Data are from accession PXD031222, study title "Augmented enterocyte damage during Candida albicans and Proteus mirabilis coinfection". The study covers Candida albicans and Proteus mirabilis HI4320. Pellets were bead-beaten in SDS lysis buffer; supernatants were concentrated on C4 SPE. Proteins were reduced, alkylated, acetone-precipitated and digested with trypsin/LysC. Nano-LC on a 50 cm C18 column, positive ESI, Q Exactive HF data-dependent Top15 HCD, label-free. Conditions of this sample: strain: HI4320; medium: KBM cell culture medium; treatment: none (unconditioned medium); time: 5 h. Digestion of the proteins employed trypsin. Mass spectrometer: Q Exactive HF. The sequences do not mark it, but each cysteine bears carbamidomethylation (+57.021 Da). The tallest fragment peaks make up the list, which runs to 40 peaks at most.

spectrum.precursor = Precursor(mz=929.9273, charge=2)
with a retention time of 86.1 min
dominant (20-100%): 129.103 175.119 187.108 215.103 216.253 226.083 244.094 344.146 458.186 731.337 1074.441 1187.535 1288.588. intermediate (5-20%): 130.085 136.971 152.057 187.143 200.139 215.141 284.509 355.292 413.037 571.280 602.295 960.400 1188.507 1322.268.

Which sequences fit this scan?
DVENITINNDEYTYR [99%]

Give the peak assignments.
175.119,y1
187.108,a2
187.143,IT-CO internal
215.103,b2
215.141,IT internal
226.083,EN-H2O internal
244.094,EN internal
344.146,b3
458.186,b4
571.280,b5
602.295,y4
731.337,y5
960.400,y7
1074.441,y8
1187.535,y9
1288.588,y10

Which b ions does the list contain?
b2, b3, b4 and b5.

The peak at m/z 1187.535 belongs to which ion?
The ion y9 gives the peak at m/z 1187.535; it corresponds to the last 9 residues (INNDEYTYR), charge 1+.